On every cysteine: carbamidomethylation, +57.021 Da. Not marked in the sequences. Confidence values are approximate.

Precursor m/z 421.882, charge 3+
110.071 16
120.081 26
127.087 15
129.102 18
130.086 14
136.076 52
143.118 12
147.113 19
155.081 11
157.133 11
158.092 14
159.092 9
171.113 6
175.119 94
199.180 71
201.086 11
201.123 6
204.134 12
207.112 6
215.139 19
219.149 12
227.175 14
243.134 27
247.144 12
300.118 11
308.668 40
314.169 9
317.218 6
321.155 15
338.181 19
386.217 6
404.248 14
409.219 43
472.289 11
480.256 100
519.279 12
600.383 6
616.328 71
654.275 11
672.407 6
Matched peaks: 136.076 = Imm-Y, 158.092 = y1-NH3, 175.119 = y1, 201.086 = int. EA, 215.139 = a2, 243.134 = b2, 314.169 = b3, 321.155 = y2-NH3, 338.181 = y2, 409.219 = y3, 480.256 = y4, 654.275 = b6-NH3
Match: LEAENNLAAYR 0.99
Molecular formula: C54H86N16O19 | Calculated monoisotopic mass: 1262.6255 Da | Share of listed intensity explained: 47% | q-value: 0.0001 | Protein match: Glial fibrillary acidic protein (GFAP, P14136) | Protein's organism: Homo sapiens | Measured neutral mass: 1262.624 Da
Looks chimeric with: LIPDSIGK, 2+, precursor 421.75. Ions: 147.113 = y1, 204.134 = y2, 227.175 = b2, 317.218 = y3, 404.248 = y4, 519.279 = y5, 616.328 = y6

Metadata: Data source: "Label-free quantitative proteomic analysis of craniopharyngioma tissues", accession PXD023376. The sample originates from Homo sapiens. Frozen tumor tissue digested with trypsin; label-free nanoLC-MS/MS on Ultimate 3000 RSLC with EASY-Spray C18 50 cm column coupled to Q Exactive Plus, data-dependent top-15 HCD acquisition. Digestion protease: trypsin. MS/MS on Q Exactive Plus, fragmentation by HCD.